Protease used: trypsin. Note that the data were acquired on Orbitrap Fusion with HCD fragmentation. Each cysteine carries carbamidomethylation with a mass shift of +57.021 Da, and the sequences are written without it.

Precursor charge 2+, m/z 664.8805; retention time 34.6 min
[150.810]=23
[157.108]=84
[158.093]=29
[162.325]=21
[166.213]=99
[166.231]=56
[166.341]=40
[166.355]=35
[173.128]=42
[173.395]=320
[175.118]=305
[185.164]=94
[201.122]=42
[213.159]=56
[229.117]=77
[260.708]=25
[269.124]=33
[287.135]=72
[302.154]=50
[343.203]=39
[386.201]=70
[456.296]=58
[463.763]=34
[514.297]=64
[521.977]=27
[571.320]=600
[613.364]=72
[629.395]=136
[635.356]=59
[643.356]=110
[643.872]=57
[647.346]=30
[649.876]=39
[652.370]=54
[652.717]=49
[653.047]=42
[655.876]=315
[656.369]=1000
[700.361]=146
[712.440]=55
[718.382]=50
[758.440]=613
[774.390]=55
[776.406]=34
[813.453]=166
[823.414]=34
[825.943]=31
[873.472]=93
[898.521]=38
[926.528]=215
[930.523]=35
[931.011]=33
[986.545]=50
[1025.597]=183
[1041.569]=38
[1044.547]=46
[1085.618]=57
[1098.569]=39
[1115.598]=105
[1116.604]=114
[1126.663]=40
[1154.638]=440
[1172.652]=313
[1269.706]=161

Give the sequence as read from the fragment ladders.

Precursor neutral mass is 1327.746 Da (m/z 664.8805, charge state 2+).

We read the y series from the C-terminus, starting from water plus a proton (19.018):
y1 175.118: +156.100 = R
y? 629.395: +454.277 = an open gap
y? 758.440: +129.045 = E
y? 873.472: +115.032 = D
y? 986.545: +113.073 = L/I
y? 1085.618: +99.073 = V
y? 1172.652: +87.034 = S
From the last y ion to the intact peptide (MH+): 156.10 = R

Reading the b ions from the N-terminus, with a proton (1.007) as the start:
b? 343.203: +342.196 = a gap that may be R + W (this step gives no order)
b? 456.296: +113.093 = L/I
b? 571.320: +115.024 = D
b? 700.361: +129.041 = E
b? 813.453: +113.092 = L/I
b? 926.528: +113.075 = L/I
b? 1025.597: +99.069 = V
b? 1154.638: +129.041 = E
Whole peptide (MH+, less water) minus the last b ion: 156.11 = R

Record: peptide RSVLDELLVER, matched; mass 1327.746 Da, calculated. The ladders do not distinguish L from I.

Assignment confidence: 99%
Fragment annotation: 656.369: prec-NH3²⁺; 758.440: y(6); 571.320: b(5); 1154.638: b(10); 655.876: prec-H2O²⁺; 1172.652: y(10); 175.118: y(1); 926.528: b(8); 1025.597: b(9); 813.453: b(7); 700.361: b(6); 629.395: y(5); 185.164: int. VL-CO; 873.472: y(7); 157.108: y(1)-H2O; 229.117: int. LD; 287.135: y(2)-NH3; 386.201: y(3)-NH3; 456.296: b(4); 1085.618: y(9); 213.159: int. VL; 986.545: y(8); 201.122: int. LD-CO; 343.203: b(3); 463.763: b(8)²⁺; 158.093: y(1)-NH3